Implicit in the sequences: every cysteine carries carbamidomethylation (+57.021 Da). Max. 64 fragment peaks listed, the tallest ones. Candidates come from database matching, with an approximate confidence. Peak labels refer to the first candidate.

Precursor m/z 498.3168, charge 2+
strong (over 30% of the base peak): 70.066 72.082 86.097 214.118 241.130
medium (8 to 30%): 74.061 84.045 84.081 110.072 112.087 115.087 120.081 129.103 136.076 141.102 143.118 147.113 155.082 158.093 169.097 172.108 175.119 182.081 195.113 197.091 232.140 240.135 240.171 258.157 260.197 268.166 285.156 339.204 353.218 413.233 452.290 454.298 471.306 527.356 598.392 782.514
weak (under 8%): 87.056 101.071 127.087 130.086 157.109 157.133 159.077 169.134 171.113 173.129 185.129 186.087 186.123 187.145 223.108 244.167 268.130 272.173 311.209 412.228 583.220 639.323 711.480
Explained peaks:
mz,ion
147.113,y1
260.197,y2
527.356,y5
598.392,y6
711.480,y7
782.514,y8
214.118,b2
285.156,b3
129.103,y1-H2O
130.086,y1-NH3
197.091,b2-NH3
268.130,b3-NH3
186.123,a2
240.135,int APA
268.166,int PAV
339.204,int APAV
353.218,int AIAP
70.066,immonium P
72.082,immonium V
84.081,immonium K-NH3
86.097,immonium L/I
87.056,immonium N
Sequence: VNAIAPAVIK - 0.99
Mods: none
Matched intensity: 50%
Backbone bonds with an ion: 6 of 9
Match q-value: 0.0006
Organism: Streptomyces peucetius
Neutral mass: 994.619 Da
Order not shown by the fragments: V1-N2, P6-V8

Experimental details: Organism: Streptomyces peucetius subsp. caesius. Proteins were cut into peptides with trypsin. Acquisition: HCD on Q Exactive HF.